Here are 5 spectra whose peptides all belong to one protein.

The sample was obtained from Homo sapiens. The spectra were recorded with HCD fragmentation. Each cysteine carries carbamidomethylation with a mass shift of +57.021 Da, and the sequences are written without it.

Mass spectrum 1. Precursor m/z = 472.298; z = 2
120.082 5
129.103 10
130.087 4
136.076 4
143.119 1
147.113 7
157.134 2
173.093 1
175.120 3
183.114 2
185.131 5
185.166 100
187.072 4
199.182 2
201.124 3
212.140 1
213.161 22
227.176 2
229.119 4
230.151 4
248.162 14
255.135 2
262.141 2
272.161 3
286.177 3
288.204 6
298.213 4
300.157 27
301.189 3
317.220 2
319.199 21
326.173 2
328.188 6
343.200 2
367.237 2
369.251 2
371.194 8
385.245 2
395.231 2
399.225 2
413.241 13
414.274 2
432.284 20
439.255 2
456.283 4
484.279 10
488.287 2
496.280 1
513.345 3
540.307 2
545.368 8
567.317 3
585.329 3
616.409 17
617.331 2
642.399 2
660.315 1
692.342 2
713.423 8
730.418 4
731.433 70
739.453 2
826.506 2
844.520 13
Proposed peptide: VLDAILATK 0.99
Labelled peaks: 147.113 (y(1)), 248.162 (y(2)), 319.199 (y(3)), 432.284 (y(4)), 545.368 (y(5)), 616.409 (y(6)), 731.433 (y(7)), 844.520 (y(8)), 213.161 (b(2)), 328.188 (b(3)), 399.225 (b(4)), 129.103 (y(1)-H2O), 130.087 (y(1)-NH3), 230.151 (y(2)-H2O), 301.189 (y(3)-H2O), 414.274 (y(4)-H2O), 713.423 (y(7)-H2O), 826.506 (y(8)-H2O), 185.166 (a(2)), 157.134 (int AI-CO), 173.093 (int AT), 185.131 (int AI), 187.072 (int DA), 199.182 (int IL-CO), 201.124 (int LD-CO), 227.176 (int IL), 229.119 (int LD), 286.177 (int LAT), 298.213 (int AIL), 300.157 (int LDA), 369.251 (int AILA), 413.241 (int LDAI)

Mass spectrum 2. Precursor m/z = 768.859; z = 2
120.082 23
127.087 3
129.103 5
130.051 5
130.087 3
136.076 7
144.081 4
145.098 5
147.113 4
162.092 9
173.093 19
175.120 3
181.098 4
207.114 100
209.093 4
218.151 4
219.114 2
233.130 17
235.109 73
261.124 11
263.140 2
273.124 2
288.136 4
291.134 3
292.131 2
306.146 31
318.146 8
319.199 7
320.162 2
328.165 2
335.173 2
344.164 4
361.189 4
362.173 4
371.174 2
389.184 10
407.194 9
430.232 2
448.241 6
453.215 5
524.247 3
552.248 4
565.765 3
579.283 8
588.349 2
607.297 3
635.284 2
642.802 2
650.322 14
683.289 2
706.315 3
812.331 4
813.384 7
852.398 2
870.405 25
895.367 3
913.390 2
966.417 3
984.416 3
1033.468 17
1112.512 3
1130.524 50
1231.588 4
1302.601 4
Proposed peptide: SFATPYGYAMETAK 0.99
Labelled peaks: 147.113 (y(1)), 218.151 (y(2)), 319.199 (y(3)), 448.241 (y(4)), 579.283 (y(5)), 650.322 (y(6)), 813.384 (y(7)), 870.405 (y(8)), 1033.468 (y(9)), 1130.524 (y(10)), 565.765 (y(10)++), 1302.601 (y(12)), 235.109 (b(2)), 306.146 (b(3)), 407.194 (b(4)), 129.103 (y(1)-H2O), 130.087 (y(1)-NH3), 430.232 (y(4)-H2O), 852.398 (y(8)-H2O), 1112.512 (y(10)-H2O), 642.802 (y(12)-H2O++), 288.136 (b(3)-H2O), 389.184 (b(4)-H2O), 207.114 (a(2)), 145.098 (int AT-CO), 173.093 (int AT), 219.114 (int FA), 233.130 (int PY-CO), 261.124 (int PY), 292.131 (int GYA), 318.146 (int PYG), 320.162 (int FAT), 344.164 (int TPY-H2O), 362.173 (int TPY), 552.248 (int PYGYA), 683.289 (int PYGYAM), 120.082 (immonium F), 136.076 (immonium Y)

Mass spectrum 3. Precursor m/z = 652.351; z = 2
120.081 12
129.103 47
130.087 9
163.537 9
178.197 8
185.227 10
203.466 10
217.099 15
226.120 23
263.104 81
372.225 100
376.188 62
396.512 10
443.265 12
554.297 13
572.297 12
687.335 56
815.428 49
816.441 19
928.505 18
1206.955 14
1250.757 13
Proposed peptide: FDLLKDEAPQK 0.99
Labelled peaks: 372.225 (y(3)), 443.265 (y(4)), 687.335 (y(6)), 815.428 (y(7)), 928.505 (y(8)), 263.104 (b(2)), 376.188 (b(3)), 129.103 (y(1)-H2O), 130.087 (y(1)-NH3), 554.297 (y(5)-H2O), 226.120 (int PQ), 120.081 (immonium F)

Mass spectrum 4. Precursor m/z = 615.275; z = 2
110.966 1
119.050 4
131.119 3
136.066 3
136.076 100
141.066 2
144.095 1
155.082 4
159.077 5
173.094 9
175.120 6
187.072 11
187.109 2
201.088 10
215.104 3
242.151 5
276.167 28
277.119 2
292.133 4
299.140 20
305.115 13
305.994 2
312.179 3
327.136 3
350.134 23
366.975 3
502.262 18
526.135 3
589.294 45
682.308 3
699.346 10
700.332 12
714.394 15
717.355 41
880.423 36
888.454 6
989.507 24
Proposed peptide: DAYYQSPETR 0.99
Labelled peaks: 175.120 (y(1)), 276.167 (y(2)), 502.262 (y(4)), 589.294 (y(5)), 717.355 (y(6)), 880.423 (y(7)), 187.072 (b(2)), 350.134 (b(3)), 699.346 (y(6)-H2O), 700.332 (y(6)-NH3), 159.077 (a(2)), 292.133 (int YQ), 299.140 (int YY-CO), 327.136 (int YY), 136.076 (immonium Y)

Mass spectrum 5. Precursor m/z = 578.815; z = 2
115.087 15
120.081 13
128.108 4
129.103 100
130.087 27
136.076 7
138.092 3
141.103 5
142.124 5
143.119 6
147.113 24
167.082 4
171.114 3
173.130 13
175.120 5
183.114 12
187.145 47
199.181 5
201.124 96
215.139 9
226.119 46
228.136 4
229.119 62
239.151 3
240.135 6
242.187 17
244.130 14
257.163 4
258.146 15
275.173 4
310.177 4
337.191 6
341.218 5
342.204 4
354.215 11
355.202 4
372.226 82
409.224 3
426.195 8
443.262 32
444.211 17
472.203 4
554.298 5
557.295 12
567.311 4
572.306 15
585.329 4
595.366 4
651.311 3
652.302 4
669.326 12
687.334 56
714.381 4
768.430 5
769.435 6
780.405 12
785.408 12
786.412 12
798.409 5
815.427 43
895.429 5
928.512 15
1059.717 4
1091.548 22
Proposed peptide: DLLKDEAPQK 0.99
Labelled peaks: 147.113 (y(1)), 275.173 (y(2)), 372.226 (y(3)), 443.262 (y(4)), 572.306 (y(5)), 687.334 (y(6)), 815.427 (y(7)), 928.512 (y(8)), 229.119 (b(2)), 342.204 (b(3)), 585.329 (b(5)), 785.408 (b(7)), 129.103 (y(1)-H2O), 130.087 (y(1)-NH3), 257.163 (y(2)-H2O), 258.146 (y(2)-NH3), 354.215 (y(3)-H2O), 355.202 (y(3)-NH3), 554.298 (y(5)-H2O), 669.326 (y(6)-H2O), 798.409 (y(7)-NH3), 567.311 (b(5)-H2O), 201.124 (a(2)), 226.119 (int PQ), 242.187 (int LK), 244.130 (int KD), 444.211 (int KDEA), 786.412 (b(7) isotope)

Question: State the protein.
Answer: Probable bifunctional dTTP/UTP pyrophosphatase/methyltransferase protein (ASMTL, O95671).

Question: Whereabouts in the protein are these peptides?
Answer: SFATPYGYAMETAK (50-63), FDLLKDEAPQK (310-320), DLLKDEAPQK (311-320), DAYYQSPETR (416-425), VLDAILATK (610-618).

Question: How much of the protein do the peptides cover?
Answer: Sequence coverage is 7% (44 of 621 residues).